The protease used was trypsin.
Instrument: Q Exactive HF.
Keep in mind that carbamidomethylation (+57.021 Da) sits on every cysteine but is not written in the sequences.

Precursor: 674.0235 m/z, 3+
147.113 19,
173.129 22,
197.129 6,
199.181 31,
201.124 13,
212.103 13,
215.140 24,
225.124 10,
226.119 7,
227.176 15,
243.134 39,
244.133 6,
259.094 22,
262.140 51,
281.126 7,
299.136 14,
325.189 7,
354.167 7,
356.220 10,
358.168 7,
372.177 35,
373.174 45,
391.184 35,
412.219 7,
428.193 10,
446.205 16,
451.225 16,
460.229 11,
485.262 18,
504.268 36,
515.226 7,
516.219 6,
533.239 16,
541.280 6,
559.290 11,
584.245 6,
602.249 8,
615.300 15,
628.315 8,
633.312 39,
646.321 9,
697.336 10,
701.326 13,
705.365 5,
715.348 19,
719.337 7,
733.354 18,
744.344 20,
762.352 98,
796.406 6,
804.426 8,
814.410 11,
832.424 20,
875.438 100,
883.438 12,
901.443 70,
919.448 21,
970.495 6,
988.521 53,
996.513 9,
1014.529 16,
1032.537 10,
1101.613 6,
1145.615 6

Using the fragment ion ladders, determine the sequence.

Precursor m/z = 674.0235, charge = 3+, neutral mass = 2019.049 Da.

Start at 19.018 (water plus a proton) and follow the y series from the C-terminus:
y1 147.113: +128.095 = K
y2 262.140: +115.027 = D
y3 391.184: +129.044 = E
y4 504.268: +113.084 = L/I
y5 633.312: +129.044 = E
y6 762.352: +129.040 = E
y7 875.438: +113.086 = L/I
y8 988.521: +113.083 = L/I
y9 1101.613: +113.092 = L/I
Between the last y ion and the whole peptide (MH+): 918.44 = an unresolved gap

b fragments, read from the N-terminus, starting with one proton (1.007):
b 325.189: +324.182 = an unresolved gap
b 412.219: +87.030 = S
b 559.290: +147.071 = F
b 646.321: +87.031 = S
b 733.354: +87.033 = S
b 832.424: +99.070 = V
b 919.448: +87.024 = S
b 1032.537: +113.089 = L/I
b 1145.615: +113.078 = L/I

Result: (324.182 Da)SFSSVSLLLEELEDK, incomplete where a mass is shown. Leu and Ile weigh the same, so both are written L.

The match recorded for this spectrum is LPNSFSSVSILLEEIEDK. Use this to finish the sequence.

LPN accounts for the 324.182 gap (calc. 324.180).
Peptide mass: 2019.041 Da (calculated).

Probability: 98%
Peak assignments: 147.113 = y1; 262.140 = y2; 391.184 = y3; 504.268 = y4; 633.312 = y5; 762.352 = y6; 875.438 = y7; 988.521 = y8; 1101.613 = y9; 325.189 = b3; 412.219 = b4; 559.290 = b5; 646.321 = b6; 733.354 = b7; 832.424 = b8; 919.448 = b9; 1032.537 = b10; 1145.615 = b11; 244.133 = y2-H2O; 373.174 = y3-H2O; 615.300 = y5-H2O; 744.344 = y6-H2O; 796.406 = y14-NH3^2; 541.280 = b5-H2O; 628.315 = b6-H2O; 715.348 = b7-H2O; 814.410 = b8-H2O; 901.443 = b9-H2O; 1014.529 = b10-H2O; 804.426 = a8; 173.129 = int. SI-CO; 199.181 = int. IL-CO; 201.124 = int. SI; 212.103 = int. PN; 215.140 = int. LE-CO; 225.124 = int. LE-H2O; 227.176 = int. IL; 243.134 = int. LE; 259.094 = int. EE; 281.126 = int. PNS-H2O; 299.136 = int. PNS; 354.167 = int. LEE-H2O; 356.220 = int. LLE; 372.177 = int. LEE; 446.205 = int. PNSF; 485.262 = int. LLEE; 533.239 = int. PNSFS